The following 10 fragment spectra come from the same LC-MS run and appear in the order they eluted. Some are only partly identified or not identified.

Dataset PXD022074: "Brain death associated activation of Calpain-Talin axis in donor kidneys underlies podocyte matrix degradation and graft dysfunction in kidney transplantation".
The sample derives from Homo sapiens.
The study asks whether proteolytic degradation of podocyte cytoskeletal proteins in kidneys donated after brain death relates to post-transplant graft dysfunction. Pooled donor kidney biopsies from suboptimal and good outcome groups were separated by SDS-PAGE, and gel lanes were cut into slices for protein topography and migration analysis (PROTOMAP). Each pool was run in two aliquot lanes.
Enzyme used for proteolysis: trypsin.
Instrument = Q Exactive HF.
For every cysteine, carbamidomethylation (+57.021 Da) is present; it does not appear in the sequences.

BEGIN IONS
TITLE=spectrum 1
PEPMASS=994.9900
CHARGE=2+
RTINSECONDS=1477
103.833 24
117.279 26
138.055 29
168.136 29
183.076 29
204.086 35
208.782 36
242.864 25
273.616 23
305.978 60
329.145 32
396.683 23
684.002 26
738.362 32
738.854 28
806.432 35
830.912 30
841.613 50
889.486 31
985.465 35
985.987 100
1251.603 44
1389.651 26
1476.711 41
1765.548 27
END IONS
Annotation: y7 806.43, y12 1389.65, y13 +S 1476.71, y13^2 738.85, y15^2 +AL 830.91, b3 +AQE 329.15, b2-NH3 183.08, prec-H2O^2 985.99
Possible peptides:
1) AQEALSHTEQ[Deamidated]SKSELSSR (speculative)
2) AQEALSHTEQSKSELSSR selected as M+1 (speculative)

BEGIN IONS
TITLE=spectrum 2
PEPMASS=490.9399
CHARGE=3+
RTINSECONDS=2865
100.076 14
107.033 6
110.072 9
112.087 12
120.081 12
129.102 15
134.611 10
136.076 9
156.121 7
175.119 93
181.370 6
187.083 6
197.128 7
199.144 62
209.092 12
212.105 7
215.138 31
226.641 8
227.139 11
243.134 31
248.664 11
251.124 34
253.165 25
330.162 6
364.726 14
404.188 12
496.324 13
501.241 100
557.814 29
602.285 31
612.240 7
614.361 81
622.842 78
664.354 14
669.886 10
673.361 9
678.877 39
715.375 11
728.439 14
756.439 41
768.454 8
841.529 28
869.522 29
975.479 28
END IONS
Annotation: y1 +R 175.12, y3 +ND 404.19, y4 +P 501.24, y4^2 251.12, y5 +T 602.29, y6 +L 715.38, y8 +PY 975.48, y10^2 +LR 622.84, y11^2 +T 673.36, b2 +[Delta:H(2)C(2)]-VT 227.14, b4 +LR 496.32, b4^2 248.66, b6 +PY 756.44, b7 +L 869.52, y11-H2O^2 664.35, a2 199.14, a6 728.44, a7 841.53, internal-TL-H2O 197.13, internal-TL 215.14, immonium R-NH3 112.09, immonium Y 136.08
Possible peptides:
1) [Delta:H(2)C(2)]-VTLRPYLTPNDR (good)

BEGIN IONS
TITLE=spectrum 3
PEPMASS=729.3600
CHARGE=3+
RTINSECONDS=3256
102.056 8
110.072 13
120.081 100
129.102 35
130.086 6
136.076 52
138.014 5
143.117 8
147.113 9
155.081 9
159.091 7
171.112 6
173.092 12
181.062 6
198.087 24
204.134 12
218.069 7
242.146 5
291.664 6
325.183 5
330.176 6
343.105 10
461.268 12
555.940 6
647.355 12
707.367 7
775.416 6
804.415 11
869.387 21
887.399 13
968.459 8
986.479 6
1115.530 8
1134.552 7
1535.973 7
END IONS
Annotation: y1 +K 147.11, y2 +G 204.13, y5 +GTV 461.27, y6 +W 647.36, y8 +GA 775.42, b8 887.40, b9 +V 986.48, y1-H2O 129.10, y1-NH3 130.09, b3-H2O 343.11, b8-H2O 869.39, b9-H2O 968.46, b10-H2O 1115.53, a1 102.06, a2 173.09, immonium F 120.08, immonium Y 136.08, immonium W 159.09
Possible peptides:
1) EACAGRLEVFYNGAWGTVGK selected as M+1 (fair)
2) EACAGRLEVFYN[Deamidated]GAWGTVGK (speculative)

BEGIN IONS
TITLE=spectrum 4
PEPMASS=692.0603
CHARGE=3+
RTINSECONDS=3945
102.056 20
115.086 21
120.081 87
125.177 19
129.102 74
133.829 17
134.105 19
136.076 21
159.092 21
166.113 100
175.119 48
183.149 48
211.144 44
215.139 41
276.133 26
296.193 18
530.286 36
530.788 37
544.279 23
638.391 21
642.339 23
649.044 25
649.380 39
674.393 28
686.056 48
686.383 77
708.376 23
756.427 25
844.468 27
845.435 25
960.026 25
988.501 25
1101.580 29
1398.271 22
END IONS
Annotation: y1 +R 175.12, y6 686.38, y10 988.50, y11 +L 1101.58, b2 +KM[Oxidation] 276.13
Possible peptides:
1) KM[Oxidation]LAAVSRVLSGASQKPASR selected as M+1 (good)
2) ELLFREEALLSVLTERR (speculative)

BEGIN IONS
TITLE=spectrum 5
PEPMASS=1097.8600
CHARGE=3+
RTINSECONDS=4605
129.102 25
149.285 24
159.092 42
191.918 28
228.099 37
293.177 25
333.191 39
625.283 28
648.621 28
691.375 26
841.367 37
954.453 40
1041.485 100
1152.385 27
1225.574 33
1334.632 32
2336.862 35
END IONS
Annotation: y2 +WK 333.19, y6 841.37, y7 +L 954.45, y8 +S 1041.49, b6 691.38, y1-H2O 129.10, immonium W 159.09
Possible peptides:
1) KFSQTVLGADSEALTDSWEALSLDTEYWK selected as M+1 (tentative)

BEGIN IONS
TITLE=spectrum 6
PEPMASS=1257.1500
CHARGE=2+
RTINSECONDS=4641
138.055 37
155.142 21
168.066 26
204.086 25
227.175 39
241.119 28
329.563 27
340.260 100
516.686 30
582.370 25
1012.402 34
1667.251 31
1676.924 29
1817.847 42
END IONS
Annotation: y9 1012.40, y17 1817.85, b2 +II 227.18, b3 +L 340.26
Possible peptides:
1) IILILEGGYNLTSISESMAACTR selected as M+1 (tentative)

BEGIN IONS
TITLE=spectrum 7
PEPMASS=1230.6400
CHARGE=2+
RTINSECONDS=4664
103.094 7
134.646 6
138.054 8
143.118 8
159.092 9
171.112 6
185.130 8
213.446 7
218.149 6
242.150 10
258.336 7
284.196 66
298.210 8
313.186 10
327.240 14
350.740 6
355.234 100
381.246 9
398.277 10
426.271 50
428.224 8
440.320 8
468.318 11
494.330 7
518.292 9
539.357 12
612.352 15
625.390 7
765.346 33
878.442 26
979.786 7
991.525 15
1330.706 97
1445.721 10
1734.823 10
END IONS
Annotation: y2 +AK 218.15, y5 +GKD 518.29, y7 +SC 765.35, y8 +L 878.44, y9 +L 991.53, y12 +PEL 1330.71, y13 +D 1445.72, y16 +SMA 1734.82, b2 +GI 171.11, b3 +L 284.20, b4 +A 355.23, b5 +I 468.32, b6 +A 539.36, a2 143.12, a4 327.24, a5 440.32, internal-LA 185.13, internal-ILA 298.21, immonium W 159.09
Possible peptides:
1) GILAIAWSMADPELLLSCGKDAK selected as M+1 (firm)

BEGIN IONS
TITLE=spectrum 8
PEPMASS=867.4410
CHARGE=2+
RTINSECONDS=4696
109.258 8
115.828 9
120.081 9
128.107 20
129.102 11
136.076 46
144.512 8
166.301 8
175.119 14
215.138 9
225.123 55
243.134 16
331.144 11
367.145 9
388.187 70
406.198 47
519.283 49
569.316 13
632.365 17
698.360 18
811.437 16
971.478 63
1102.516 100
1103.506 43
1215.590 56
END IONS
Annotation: y1 +R 175.12, y5 569.32, y6 +E 698.36, y7 +L 811.44, y8 +C 971.48, y9 +M 1102.52, y10 +L 1215.59, b2 +[Acetyl]-LS 243.13, b3 +Y 406.20, b4 +L 519.28, b5 +L 632.37, b2-H2O 225.12, b3-H2O 388.19, a1 128.11, a2 215.14, immonium Y 136.08
Possible peptides:
1) [Acetyl]-LSYLLMCLESAVHR (good)

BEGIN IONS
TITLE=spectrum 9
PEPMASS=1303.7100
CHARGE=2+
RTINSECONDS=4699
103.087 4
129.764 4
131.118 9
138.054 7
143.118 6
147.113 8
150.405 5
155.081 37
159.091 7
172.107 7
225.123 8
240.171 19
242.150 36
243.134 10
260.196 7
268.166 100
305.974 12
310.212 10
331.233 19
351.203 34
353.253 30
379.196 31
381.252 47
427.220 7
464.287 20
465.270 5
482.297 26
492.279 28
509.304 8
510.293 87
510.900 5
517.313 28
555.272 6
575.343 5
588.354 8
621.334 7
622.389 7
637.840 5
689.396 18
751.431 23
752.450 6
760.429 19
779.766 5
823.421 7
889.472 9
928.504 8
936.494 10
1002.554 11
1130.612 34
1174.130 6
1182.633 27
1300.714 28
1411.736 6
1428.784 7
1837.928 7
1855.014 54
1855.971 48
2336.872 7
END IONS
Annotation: y1 +K 147.11, y2 +L 260.20, y3 +A 331.23, y4 +W 517.31, y5 +A 588.35, y6 +T 689.40, y7 +A 760.43, y8 +E 889.47, y9 +L 1002.55, y11 +GA 1130.61, y13 +GL 1300.71, y14 +Q 1428.78, y18 1855.01, y23^2 1182.63, b2 +LQ 242.15, b5 +PGL 509.30, b6 +L 622.39, b7 +E 751.43, y14-NH3 1411.74, y23-NH3^2 1174.13, b2-NH3 225.12, b4-NH3 379.20, b5-NH3 492.28, internal-PG 155.08, internal-LE 243.13, internal-PGL 268.17, internal-LEPS 427.22, internal-PGLLE 510.29, internal-PSELQ 555.27, immonium W 159.09
Possible peptides:
1) LQPGLLEPSELQGLGALEATAWALK selected as M+1 (good)

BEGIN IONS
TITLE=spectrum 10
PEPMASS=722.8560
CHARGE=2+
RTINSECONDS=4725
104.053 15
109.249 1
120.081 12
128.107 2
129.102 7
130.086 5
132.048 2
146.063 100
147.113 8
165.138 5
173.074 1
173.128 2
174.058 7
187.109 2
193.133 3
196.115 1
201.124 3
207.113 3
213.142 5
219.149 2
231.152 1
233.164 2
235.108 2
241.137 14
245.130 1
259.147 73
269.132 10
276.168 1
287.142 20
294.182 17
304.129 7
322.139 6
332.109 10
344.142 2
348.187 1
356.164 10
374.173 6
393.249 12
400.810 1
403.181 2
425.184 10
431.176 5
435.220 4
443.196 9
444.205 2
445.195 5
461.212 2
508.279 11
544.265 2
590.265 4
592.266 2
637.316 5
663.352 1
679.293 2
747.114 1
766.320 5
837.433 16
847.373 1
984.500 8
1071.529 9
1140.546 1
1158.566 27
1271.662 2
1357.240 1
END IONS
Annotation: y1 +K 147.11, y2 +F 294.18, y3 +V 393.25, y4 +D 508.28, y5 +E 637.32, y7 +LS 837.43, y8 +F 984.50, y9 +S 1071.53, y10 +S 1158.57, y11 +L 1271.66, b1 +[Delta:H(2)C(2)]-M[Oxidation] 174.06, b2 +L 287.14, b3 +S 374.17, b4 +S 461.21, y1-H2O 129.10, y1-NH3 130.09, y2-H2O 276.17, y10-H2O 1140.55, b2-H2O 269.13, b3-H2O 356.16, b4-H2O 443.20, b5-H2O 590.27, a1 146.06, a2 259.15, internal-LS-CO 173.13, internal-LS 201.12, internal-SF-CO 207.11, internal-SF 235.11, internal-SSF-H2O 304.13, internal-SSF 322.14, internal-SED 332.11, internal-SEDV 431.18, internal-LSSF 435.22, internal-LSED 445.20, immonium M 104.05, immonium F 120.08
Possible peptides:
1) [Delta:H(2)C(2)]-M[Oxidation]LSSFLSEDVFK (good)